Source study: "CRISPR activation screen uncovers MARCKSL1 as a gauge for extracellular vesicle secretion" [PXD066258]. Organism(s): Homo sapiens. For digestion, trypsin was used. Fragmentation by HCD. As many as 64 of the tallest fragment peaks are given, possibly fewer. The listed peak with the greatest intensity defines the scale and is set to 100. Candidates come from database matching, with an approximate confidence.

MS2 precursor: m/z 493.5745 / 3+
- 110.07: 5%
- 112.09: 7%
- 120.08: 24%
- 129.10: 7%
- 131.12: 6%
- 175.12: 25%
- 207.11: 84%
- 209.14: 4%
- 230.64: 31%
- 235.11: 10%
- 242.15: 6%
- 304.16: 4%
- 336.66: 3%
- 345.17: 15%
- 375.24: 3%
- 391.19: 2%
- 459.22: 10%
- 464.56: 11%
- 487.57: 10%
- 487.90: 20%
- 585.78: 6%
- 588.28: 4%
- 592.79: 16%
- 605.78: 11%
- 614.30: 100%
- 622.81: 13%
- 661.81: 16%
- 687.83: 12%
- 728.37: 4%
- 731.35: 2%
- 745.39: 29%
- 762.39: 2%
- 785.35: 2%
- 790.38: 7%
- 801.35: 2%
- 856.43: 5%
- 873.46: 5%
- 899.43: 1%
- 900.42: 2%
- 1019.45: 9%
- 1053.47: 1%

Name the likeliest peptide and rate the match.
SFGNRVENDRER (confidence 99%)

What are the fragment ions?
imm. R-NH3 = 112.09, imm. F = 120.08, y(1) = 175.12, a(2) = 207.11, y(3)²⁺ = 230.64, b(2) = 235.11, y(2) = 304.16, y(5)-NH3²⁺ = 336.66, y(5)²⁺ = 345.17, y(7)²⁺ = 459.22, y(11)³⁺ = 464.56, prec-H2O³⁺ = 487.57, prec-NH3³⁺ = 487.90, y(9)-NH3²⁺ = 585.78, b(10)²⁺ = 588.28, y(10)-NH3²⁺ = 614.30, y(10)²⁺ = 622.81, y(11)-NH3²⁺ = 687.83, a(7) = 762.39, b(7) = 790.38, y(6)-NH3 = 801.35, y(7)-H2O = 899.43, y(7)-NH3 = 900.42, b(9) = 1019.45